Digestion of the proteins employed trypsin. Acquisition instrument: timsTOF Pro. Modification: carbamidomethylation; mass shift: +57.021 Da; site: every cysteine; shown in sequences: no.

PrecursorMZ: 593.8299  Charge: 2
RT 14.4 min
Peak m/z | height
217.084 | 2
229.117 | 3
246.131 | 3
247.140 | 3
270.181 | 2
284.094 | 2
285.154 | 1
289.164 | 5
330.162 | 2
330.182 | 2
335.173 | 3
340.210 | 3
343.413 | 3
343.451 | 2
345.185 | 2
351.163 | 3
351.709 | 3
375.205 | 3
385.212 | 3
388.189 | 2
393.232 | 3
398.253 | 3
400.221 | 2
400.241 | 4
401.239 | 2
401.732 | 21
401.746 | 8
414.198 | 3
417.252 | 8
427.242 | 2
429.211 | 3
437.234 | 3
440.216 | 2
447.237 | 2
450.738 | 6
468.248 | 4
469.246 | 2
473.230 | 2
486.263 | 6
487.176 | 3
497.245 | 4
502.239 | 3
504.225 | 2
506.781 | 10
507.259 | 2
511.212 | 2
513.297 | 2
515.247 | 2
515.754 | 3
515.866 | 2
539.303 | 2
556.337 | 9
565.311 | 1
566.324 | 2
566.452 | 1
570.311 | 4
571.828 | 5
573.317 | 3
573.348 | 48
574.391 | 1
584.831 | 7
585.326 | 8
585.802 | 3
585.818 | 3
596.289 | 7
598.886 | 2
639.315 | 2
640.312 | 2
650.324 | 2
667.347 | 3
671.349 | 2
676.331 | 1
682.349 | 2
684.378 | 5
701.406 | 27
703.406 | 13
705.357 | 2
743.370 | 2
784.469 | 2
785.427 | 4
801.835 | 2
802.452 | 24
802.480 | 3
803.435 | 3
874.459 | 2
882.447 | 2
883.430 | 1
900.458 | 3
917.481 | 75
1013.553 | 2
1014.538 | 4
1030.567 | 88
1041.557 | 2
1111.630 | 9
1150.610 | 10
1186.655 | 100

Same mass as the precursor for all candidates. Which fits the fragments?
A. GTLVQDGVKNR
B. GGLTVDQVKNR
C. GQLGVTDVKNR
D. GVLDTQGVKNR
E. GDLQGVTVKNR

Option D.

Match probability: 0.99
Fragment ions: int. DT 217.084, int. LD 229.117, b(3) 270.181, int. QGV 285.154, y(2) 289.164, b(4) 385.212, y(7)²⁺ 401.732, y(3) 417.252, y(8)-NH3²⁺ 450.738, b(5)-H2O 468.248, b(5) 486.263, b(10)²⁺ 506.781, y(10)²⁺ 565.311, y(5) 573.348, parent-H2O²⁺ 584.831, parent-NH3²⁺ 585.326, y(6)-NH3 684.378, y(6) 701.406, y(7)-NH3 785.427, y(7) 802.452, y(8)-NH3 900.458, y(8) 917.481, y(9)-NH3 1013.553, y(9) 1030.567, y(10)-H2O 1111.630, parent 1186.655